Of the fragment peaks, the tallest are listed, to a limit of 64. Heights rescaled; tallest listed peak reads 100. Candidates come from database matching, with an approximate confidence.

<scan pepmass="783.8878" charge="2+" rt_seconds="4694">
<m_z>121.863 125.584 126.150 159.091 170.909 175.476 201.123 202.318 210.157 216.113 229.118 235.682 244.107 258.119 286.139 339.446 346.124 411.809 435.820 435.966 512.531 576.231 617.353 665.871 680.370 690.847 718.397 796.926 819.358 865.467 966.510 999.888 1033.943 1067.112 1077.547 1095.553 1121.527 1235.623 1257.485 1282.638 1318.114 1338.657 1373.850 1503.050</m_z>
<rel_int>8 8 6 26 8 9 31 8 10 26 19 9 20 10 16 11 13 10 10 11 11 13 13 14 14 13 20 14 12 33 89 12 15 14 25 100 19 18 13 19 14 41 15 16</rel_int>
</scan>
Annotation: 617.353 -> y5, 718.397 -> y6, 865.467 -> y7, 966.510 -> y8, 1095.553 -> y9, 1338.657 -> y11, 229.118 -> b2, 286.139 -> b3, 1077.547 -> y9-H2O, 201.123 -> a2, 216.113 -> int(GW-CO), 244.107 -> int(GW), 346.124 -> int(TDE), 159.091 -> W immonium
Top candidate: DIGWETFTDEIIK
Chance of being right: 99%
Not ruled out: -
Monoisotopic mass: 1565.7613 Da | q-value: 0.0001 | Protein: Uracil-DNA glycosylase (ung, P67075) | Organism: Staphylococcus aureus | Neutral mass: 1565.761 Da

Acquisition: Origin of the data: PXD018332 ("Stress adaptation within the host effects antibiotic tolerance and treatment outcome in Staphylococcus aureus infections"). The sample originates from Staphylococcus aureus. The sample: extract: insoluble protein fraction, trypsin digest. Protein digestion was performed with trypsin. Mass spectrometer used: Q Exactive.